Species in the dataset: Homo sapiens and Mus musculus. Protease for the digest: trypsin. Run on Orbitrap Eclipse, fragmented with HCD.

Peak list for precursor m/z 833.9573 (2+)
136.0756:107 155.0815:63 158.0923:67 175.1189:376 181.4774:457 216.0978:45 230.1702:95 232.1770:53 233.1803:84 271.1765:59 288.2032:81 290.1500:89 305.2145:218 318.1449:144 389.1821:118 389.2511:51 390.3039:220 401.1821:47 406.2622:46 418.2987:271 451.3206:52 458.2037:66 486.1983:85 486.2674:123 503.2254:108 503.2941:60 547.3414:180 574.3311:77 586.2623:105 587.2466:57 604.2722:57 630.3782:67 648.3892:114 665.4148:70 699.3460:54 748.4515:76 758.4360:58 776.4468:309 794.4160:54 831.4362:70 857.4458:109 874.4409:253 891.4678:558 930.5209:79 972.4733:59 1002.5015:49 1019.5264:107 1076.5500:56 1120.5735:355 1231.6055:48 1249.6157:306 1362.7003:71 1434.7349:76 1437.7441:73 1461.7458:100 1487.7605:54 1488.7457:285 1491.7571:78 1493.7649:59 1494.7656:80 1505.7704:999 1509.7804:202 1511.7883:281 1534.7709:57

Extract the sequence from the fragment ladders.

Taking the precursor at m/z 833.9573 with its charge of 2+, we get a neutral mass of 1665.900 Da.

Take water plus a proton (19.018) as the start and read the y series from the C-terminus:
y1 175.1189: +156.1011 = R
y2 288.2032: +113.0843 = L/I
y3 389.2511: +101.0479 = T
y4 503.2941: +114.0430 = N
y5 574.3311: +71.0370 = A
y7 794.4160: +220.0849 = maybe G + Y; order not shown
y8 891.4678: +97.0518 = P
y9 1019.5264: +128.0586 = Q
y10 1120.5735: +101.0471 = T
y11 1249.6157: +129.0422 = a mass that would fit E
The last y ion falls 417.29 short of MH+, which corresponds to L/I with the terminal +304.21

b-ion series, N-terminus onward, starting at 1.007 (a proton):
b1 418.2987: +417.2914 = L/I with the terminal +304.21
b2 547.3414: +129.0427 = a mass that would fit E
b3 648.3892: +101.0478 = T
b4 776.4468: +128.0576 = Q
b6 930.5209: +154.0741 = maybe G + P; order not shown

Joining the ladders at b 930.5209 and y 794.4160: 57.02 = G
Joining the ladders at b 930.5209 and y 574.3311: 163.06 = Y

From these steps alone: [+304.2071]-L(129.0427 Da)TQPGYANTLR. Each L may be isoleucine.

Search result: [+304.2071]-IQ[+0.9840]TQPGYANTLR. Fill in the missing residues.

- Q[+0.9840]: calculated 129.043, observed 129.0427
Calculated mass 1665.901 Da; observed 1665.900 Da.

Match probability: 0.99
Ion assignments: 891.4678 [y8]; 175.1189 [y1]; 1120.5735 [y10]; 776.4468 [b4]; 1249.6157 [y11]; 418.2987 [b1]; 874.4409 [y8-NH3]; 390.3039 [a1]; 305.2145 [whole tag]; 547.3414 [b2]; 318.1449 [int(PGY)]; 486.2674 [y4-NH3]; 389.1821 [int(PGYA)]; 648.3892 [b3]; 503.2254 [int(PGYAN)]; 136.0756 [Imm-Y]; 1019.5264 [y9]; 288.2032 [y2]; 930.5209 [b6]; 574.3311 [y5]; 748.4515 [a4]; 158.0923 [y1-NH3]; 630.3782 [b3-H2O]; 155.0815 [int(PG)]; 503.2941 [y4]; 271.1765 [y2-NH3]; 758.4360 [b4-H2O]; 604.2722 [int(PGYANT)]; 1076.5500 [b7-NH3]; 794.4160 [y7]; 389.2511 [y3]; 1002.5015 [y9-NH3]; 1231.6055 [y11-H2O]; 216.0978 [int(NT)]